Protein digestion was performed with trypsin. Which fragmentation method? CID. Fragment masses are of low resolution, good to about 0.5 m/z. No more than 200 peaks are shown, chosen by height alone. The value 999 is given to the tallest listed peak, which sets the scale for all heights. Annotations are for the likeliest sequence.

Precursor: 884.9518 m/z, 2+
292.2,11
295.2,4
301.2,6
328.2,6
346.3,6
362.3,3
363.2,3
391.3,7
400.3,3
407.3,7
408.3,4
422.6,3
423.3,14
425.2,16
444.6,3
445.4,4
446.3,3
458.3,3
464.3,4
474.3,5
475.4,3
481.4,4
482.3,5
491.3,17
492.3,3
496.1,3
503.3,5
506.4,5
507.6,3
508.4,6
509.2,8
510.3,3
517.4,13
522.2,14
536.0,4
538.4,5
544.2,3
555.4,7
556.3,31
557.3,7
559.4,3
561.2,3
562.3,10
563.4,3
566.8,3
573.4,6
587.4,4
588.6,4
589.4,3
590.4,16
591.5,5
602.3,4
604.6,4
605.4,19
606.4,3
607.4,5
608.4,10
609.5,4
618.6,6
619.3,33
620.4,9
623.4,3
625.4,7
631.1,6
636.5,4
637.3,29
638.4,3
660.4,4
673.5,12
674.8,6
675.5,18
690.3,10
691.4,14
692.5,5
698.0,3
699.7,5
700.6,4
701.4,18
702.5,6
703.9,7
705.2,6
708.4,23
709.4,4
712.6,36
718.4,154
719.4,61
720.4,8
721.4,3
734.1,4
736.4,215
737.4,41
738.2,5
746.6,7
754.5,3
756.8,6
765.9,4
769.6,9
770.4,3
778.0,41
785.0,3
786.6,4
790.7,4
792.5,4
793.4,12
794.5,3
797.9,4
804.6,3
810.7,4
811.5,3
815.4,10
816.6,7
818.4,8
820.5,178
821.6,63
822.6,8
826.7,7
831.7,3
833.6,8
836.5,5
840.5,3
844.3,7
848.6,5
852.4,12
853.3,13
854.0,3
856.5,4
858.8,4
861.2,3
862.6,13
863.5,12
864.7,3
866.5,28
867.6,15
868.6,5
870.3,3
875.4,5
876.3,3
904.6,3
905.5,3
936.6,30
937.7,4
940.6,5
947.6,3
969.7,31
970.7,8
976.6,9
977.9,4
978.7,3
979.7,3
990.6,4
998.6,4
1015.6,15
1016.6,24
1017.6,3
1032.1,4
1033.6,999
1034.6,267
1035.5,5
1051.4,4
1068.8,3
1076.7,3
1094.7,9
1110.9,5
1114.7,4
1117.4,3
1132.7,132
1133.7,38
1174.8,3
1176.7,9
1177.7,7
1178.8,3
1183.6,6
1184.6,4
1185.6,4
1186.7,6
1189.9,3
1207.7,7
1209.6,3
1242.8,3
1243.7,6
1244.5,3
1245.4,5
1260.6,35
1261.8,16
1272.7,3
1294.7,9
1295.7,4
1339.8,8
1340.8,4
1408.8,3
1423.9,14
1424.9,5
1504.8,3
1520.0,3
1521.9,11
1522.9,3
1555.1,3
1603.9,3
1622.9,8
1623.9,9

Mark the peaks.
  936.6 y9
  1033.6 y10 +P
  1132.7 y11 +V
  1260.6 y12 +Q
  712.6 y13++ +Y
  778.0 y14++ +M
  637.3 b5
  736.4 b6 +V
  1016.6 y10-NH3
  619.3 b5-H2O
  718.4 b6-H2O
  708.4 a6
  620.4 b5-H2O iso1
  638.4 b5 iso1
  737.4 b6 iso1
  937.7 y9 iso1
  1017.6 y10-NH3 iso1
  1034.6 y10 iso1
  1133.7 y11 iso1
  1261.8 y12 iso1

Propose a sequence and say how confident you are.
TLMYQVPGGM[Oxidation]LSNLTK
Est. probability: 98%

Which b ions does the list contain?
b5 and b6.

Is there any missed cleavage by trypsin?
No missed sites.